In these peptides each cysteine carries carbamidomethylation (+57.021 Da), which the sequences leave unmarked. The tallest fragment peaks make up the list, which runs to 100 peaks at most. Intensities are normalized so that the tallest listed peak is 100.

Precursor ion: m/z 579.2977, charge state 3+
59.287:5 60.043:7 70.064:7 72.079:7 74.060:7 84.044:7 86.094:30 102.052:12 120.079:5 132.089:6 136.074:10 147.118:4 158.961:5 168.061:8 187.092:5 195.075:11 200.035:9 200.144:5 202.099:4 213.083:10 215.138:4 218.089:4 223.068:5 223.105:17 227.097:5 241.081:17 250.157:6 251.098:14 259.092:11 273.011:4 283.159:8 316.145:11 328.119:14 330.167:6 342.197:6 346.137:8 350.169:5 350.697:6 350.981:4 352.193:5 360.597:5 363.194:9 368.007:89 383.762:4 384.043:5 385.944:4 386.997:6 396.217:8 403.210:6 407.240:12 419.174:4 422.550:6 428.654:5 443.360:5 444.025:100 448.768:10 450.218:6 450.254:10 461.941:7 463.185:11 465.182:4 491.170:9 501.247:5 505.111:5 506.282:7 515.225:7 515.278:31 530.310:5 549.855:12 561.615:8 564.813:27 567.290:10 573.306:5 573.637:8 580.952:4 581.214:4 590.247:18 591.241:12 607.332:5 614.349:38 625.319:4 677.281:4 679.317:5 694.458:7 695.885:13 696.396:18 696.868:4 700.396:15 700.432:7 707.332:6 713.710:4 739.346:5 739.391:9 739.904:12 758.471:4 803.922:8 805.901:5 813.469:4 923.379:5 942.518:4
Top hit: EESYVVSELPEAQKK
Confidence: almost certain
Theoretical neutral mass: 1734.8676 Da
Share of listed intensity explained: 34%
Cleavages seen: 10 of 14
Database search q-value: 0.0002
Protein: Patellin-3 (L484_008304, W9RNQ0)
Stretches of unproven order: P10-K14
Matched peaks:
  60.043 imm S
  70.064 imm P
  72.079 imm V
  74.060 y1 2+
  84.044 imm E-H2O
  86.094 imm L/I
  136.074 imm Y
  241.081 b2-H2O
  259.092 b2
  328.119 b3-H2O
  330.167 int. SEL
  350.169 int. SYV
  350.697 y6 2+
  407.240 y7 2+
  491.170 b4-H2O
  506.282 y9-H2O 2+
  515.278 y9 2+
  564.813 y10 2+
  590.247 b5-H2O
  614.349 y11 2+
  695.885 y12 2+
  700.396 y6
  707.332 b6
  739.391 y13 2+
  803.922 y14 2+
  813.469 y7
  923.379 b8
  942.518 y8

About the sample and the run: In terms of species, the sample is from Morus alba. Recorded for this sample: material: suspension culture cells; extract: total protein, phenol extraction, tryptic digest; time: 24 h. The enzyme used for digestion was trypsin. Instrument: 6550 iFunnel Q-TOF LC/MS, CID.